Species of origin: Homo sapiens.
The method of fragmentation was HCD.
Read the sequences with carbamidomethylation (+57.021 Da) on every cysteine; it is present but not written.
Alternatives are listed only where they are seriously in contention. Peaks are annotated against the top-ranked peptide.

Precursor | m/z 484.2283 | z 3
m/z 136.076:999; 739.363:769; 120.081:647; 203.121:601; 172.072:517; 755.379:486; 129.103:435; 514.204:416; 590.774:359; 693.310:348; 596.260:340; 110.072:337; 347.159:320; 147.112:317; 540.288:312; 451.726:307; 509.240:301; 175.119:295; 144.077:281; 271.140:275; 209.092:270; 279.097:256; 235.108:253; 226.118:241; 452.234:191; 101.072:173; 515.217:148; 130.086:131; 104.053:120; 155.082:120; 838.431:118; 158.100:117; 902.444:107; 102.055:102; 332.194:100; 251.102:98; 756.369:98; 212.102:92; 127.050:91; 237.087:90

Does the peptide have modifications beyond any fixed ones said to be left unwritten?
Negative.

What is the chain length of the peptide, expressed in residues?
13 residues long.

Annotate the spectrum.
ion	m/z
immonium Q	101.072
immonium H	110.072
immonium F	120.081
y1-H2O	129.103
y1-NH3	130.086
immonium Y	136.076
a2	144.077
y1	147.112
b2	172.072
FS internal	235.108
YD-CO internal	251.102
b3	271.140
YD internal	279.097
y3	332.194
y8(2+)	451.726
y9(2+)	509.240
y5	540.288
y10(2+)	590.774
y7	755.379
y8	902.444

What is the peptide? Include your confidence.
* NGVYDFSQAHNAK (prob. 0.99)

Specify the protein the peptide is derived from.
Melanoma-associated antigen D1 (MAGED1, Q9Y5V3), residues 89 to 101.

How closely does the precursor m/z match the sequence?
A theoretical m/z of 484.2285 puts the error at -0.4 ppm.